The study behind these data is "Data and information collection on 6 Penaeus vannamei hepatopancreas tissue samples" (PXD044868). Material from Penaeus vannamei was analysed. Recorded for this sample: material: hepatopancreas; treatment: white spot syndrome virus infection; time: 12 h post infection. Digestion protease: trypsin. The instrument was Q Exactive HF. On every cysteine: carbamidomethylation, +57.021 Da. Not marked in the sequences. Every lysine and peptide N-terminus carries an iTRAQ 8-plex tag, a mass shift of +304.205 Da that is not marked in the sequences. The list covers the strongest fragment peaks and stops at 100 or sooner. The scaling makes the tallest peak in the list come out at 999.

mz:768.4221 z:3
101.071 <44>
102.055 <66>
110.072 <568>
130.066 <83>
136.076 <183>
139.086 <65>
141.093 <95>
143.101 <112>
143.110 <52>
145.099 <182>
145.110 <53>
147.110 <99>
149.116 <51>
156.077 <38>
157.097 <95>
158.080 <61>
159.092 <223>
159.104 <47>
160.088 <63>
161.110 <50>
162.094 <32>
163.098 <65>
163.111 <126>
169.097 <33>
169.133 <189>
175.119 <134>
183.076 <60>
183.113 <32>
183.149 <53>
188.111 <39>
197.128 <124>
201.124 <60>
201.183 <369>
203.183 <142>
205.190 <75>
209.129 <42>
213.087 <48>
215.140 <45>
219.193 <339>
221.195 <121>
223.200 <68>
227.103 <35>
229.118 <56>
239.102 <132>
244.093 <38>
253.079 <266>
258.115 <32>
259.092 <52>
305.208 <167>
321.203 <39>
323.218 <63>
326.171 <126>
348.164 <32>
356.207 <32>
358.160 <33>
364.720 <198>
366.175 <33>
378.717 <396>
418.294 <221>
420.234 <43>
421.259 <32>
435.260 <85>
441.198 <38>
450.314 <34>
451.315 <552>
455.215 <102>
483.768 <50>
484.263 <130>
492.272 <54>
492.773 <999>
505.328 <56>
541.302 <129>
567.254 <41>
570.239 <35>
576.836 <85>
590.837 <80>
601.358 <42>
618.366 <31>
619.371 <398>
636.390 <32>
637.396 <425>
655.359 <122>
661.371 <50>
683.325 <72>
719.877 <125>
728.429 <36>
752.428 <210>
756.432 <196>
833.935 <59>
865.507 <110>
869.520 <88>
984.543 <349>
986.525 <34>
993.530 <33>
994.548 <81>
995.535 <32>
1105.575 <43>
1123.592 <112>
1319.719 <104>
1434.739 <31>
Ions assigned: 451.315 -> y1, 637.396 -> y2, 752.428 -> y3, 865.507 -> y4, 994.548 -> y5, 1123.592 -> y6, 1319.719 -> y8, 1434.739 -> y9, 418.294 -> b1, 505.328 -> b2, 619.371 -> b3, 756.432 -> b4, 378.717 -> b4^2, 869.520 -> b5, 435.260 -> b5^2, 984.543 -> b6, 492.773 -> b6^2, 541.302 -> b7^2, 590.837 -> b8^2, 655.359 -> b9^2, 719.877 -> b10^2, 833.935 -> b12^2, 1105.575 -> y6-18, 601.358 -> b3-18, 483.768 -> b6-18^2, 484.263 -> b6-17^2, 169.133 -> int(PV-28), 197.128 -> int(PV), 201.124 -> int(LD-28), 213.087 -> int(DP), 229.118 -> int(LD), 259.092 -> int(EE), 326.171 -> int(LDP), 358.160 -> int(VEE), 366.175 -> int(HLD), 441.198 -> int(DPVE), 455.215 -> int(PVEE), 683.325 -> int(PVEELD), 102.055 -> immonium E, 110.072 -> immonium H, 159.092 -> immonium W
Hits:
#1 LSNHLDPVEELDWK - confident
Backbone bonds with an ion: 13 of 13; Taxon: Penaeus vannamei; Precursor neutral mass: 2302.244 Da; Stretches of unproven order: none